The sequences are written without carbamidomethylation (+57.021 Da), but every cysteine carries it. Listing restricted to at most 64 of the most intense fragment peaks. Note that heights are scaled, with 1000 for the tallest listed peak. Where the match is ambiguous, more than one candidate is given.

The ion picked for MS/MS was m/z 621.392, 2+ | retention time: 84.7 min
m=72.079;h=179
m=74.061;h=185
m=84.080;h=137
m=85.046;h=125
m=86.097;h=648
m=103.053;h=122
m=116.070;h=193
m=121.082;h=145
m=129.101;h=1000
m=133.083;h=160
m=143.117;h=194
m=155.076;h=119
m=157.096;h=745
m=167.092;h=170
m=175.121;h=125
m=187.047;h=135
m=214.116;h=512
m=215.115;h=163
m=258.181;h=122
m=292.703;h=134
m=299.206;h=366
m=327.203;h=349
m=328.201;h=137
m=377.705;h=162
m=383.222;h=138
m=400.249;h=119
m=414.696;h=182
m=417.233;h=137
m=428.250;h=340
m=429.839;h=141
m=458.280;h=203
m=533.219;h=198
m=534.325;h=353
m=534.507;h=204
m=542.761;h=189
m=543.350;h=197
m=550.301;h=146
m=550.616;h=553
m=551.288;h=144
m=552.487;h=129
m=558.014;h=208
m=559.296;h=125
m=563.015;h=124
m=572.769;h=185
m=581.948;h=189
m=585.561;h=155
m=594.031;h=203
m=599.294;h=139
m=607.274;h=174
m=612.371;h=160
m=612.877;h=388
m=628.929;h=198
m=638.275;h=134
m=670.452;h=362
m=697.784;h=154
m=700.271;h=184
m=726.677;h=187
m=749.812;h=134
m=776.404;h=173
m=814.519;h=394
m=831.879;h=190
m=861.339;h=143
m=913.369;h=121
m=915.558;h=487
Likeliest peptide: GVGLTGSIGLLVR (prob. 90%)
Modifications: none | Molecular formula: C55H100N16O16 | Measured neutral mass: 1240.769 Da
Peaks accounted for: 175.121 (y1); 670.452 (y6); 814.519 (y8); 915.558 (y9); 458.280 (y9 2+); 157.096 (b2); 214.116 (b3); 327.203 (b4); 428.250 (b5); 534.325 (y11-H2O 2+); 129.101 (a2); 299.206 (a4); 612.371 (precursor-H2O 2+); 612.877 (precursor-NH3 2+); 72.079 (V immonium); 74.061 (T immonium); 86.097 (L/I immonium)

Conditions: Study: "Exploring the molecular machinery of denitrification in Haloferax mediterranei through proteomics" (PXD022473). Species of origin: Haloferax mediterranei ATCC 33500. Sample details: strain: R-4 (ATCC 33500); material: membrane fraction (detergent micelles); genotype: wild type; treatment: anaerobic with 50 mM nitrate (denitrifying); time: 6 days anaerobic incubation; medium: 20% salt water with 0.5% yeast extract; extract: Triton X-100 solubilised membrane proteins; method: reversed-phase peptide LC, positive ESI QTOF, Auto MS/MS. The protease here was trypsin. These are CID spectra.